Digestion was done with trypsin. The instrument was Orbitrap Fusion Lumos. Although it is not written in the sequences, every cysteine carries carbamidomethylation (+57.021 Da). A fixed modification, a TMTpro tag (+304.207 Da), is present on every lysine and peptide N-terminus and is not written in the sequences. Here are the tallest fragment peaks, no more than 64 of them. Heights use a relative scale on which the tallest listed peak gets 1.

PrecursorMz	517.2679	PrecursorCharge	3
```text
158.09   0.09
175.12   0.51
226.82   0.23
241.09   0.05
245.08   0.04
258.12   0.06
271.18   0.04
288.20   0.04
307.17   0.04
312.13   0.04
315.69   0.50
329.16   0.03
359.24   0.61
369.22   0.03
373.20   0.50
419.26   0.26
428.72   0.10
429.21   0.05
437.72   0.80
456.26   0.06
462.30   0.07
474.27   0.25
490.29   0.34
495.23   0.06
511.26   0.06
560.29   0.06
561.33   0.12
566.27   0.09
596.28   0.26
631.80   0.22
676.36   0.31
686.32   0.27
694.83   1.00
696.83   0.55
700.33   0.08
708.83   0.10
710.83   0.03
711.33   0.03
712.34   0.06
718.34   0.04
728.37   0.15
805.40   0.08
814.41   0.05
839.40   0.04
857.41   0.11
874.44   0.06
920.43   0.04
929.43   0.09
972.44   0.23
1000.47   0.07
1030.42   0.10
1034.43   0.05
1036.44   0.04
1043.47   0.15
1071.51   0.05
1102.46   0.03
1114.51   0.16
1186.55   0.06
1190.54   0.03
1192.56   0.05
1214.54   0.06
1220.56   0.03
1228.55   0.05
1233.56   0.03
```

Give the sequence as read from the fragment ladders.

Converting the precursor at m/z 517.2679 (3+) to neutral mass gives 1548.782 Da.

y series from the C-terminal end, starting value H2O + H+ (19.018):
y1 175.12: +156.10 = R
y2 288.20: +113.08 = L/I
y3 359.24: +71.04 = A
y4 474.27: +115.03 = D
y(n) 874.44: +400.17 = a gap, left open
MH+ exceeds the last y ion by 675.35, corresponding to a gap, left open

The b series is read from the N-terminus and starts from a proton (1.007):
b1 419.26: +418.25 = N with the terminal +304.21
b2 490.29: +71.03 = A
b3 561.33: +71.04 = A
b4 676.36: +115.03 = D
b5 805.40: +129.04 = E
b6 920.43: +115.03 = D

The complement of y 474.27 lies 156.10 from b 920.43: R

So the match is NAADEDRDALR, and its mass works out to 1548.782 Da. Note that the steps do not separate L from I.

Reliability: very high
Peaks accounted for: 437.72 (y7(2+)); 359.24 (y3); 175.12 (y1); 373.20 (y6(2+)); 315.69 (y5(2+)); 490.29 (b2); 676.36 (b4); 419.26 (b1); 596.28 (b8(2+)); 474.27 (y4); 972.44 (y8-NH3); 631.80 (b9(2+)); 1114.51 (y10-NH3); 728.37 (y6-NH3); 1043.47 (y9-NH3); 561.33 (b3); 857.41 (y7-NH3); 428.72 (y7-H2O(2+)); 158.09 (y1-NH3); 566.27 (y10(2+)); 805.40 (b5); 462.30 (a2); 874.44 (y7); 495.23 (y8(2+)); 456.26 (y4-H2O); 511.26 (prec-H2O(3+)); 429.21 (y7-NH3(2+)); 271.18 (y2-NH3); 245.08 (int(DE)); 920.43 (b6); 307.17 (y5-NH3(2+)); 288.20 (y2)